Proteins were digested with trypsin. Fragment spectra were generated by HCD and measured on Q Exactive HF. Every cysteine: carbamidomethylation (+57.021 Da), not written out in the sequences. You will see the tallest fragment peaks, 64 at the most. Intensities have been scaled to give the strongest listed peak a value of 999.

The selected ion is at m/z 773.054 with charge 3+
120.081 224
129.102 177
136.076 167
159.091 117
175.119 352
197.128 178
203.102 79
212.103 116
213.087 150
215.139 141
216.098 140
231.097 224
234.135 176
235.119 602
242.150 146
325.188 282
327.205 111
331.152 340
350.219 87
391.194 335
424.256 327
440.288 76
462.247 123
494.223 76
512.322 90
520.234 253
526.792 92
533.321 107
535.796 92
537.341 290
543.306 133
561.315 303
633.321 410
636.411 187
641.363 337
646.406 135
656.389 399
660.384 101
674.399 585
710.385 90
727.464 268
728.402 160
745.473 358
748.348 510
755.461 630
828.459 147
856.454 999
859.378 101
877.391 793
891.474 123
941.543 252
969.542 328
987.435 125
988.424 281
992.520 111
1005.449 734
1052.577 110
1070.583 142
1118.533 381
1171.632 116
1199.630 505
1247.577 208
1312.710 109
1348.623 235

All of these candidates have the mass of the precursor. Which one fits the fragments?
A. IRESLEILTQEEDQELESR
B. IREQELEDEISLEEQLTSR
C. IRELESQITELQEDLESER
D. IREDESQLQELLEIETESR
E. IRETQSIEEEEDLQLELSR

The peptide is IRELESQITELQEDLESER (C).

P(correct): 99%
Assignments:
856.454  b7
877.391  y7
1005.449  y8
748.348  y6
1199.630  b10
633.321  y5
1118.533  y9
175.119  y1
641.363  b5
391.194  y3
969.542  b8
988.424  y8-17
520.234  y4
941.543  a8
1348.623  y11
231.097  int TE
1247.577  y10
197.128  int IT-18
213.087  int TE-18
828.459  a7
242.150  int QI
1070.583  b9
215.139  int IT
216.098  int SQ
987.435  y8-18
1171.632  a10
1052.577  b9-18
1312.710  b11
859.378  y7-18
526.792  b9-18^2
535.796  b9^2
710.385  b6-18
512.322  b4
203.102  int TE-28
494.223  y8-18^2